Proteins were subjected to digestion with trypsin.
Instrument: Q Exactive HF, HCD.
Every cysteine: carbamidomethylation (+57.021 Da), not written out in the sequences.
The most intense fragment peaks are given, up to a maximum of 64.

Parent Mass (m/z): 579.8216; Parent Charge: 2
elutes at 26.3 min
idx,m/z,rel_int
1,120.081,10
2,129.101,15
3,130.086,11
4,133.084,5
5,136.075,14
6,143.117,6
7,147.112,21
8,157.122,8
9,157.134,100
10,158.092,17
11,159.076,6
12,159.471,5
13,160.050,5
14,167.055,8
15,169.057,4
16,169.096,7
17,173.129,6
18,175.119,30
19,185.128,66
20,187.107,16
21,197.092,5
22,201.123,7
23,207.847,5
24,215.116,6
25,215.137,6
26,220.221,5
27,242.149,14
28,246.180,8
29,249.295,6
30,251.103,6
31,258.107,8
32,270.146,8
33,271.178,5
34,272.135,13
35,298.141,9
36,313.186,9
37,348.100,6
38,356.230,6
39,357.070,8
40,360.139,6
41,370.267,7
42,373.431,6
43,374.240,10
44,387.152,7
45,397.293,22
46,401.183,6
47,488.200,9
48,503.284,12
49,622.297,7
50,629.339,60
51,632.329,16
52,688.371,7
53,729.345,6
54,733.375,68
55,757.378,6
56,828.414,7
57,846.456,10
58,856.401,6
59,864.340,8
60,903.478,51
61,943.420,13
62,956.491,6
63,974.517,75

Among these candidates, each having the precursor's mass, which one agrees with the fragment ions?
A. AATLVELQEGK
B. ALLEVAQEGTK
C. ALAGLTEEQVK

The answer is C.

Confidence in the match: firm
Peak assignments: 129.101 [y1-H2O]; 130.086 [y1-NH3]; 147.112 [y1]; 157.134 [a2]; 185.128 [b2]; 215.137 [int LT]; 242.149 [int LAG]; 246.180 [y2]; 258.107 [int EQ]; 313.186 [b4]; 356.230 [y3-H2O]; 360.139 [int TEE]; 374.240 [y3]; 387.152 [int EEQ]; 488.200 [int TEEQ]; 503.284 [y4]; 632.329 [y5]; 733.375 [y6]; 846.456 [y7]; 903.478 [y8]; 974.517 [y9]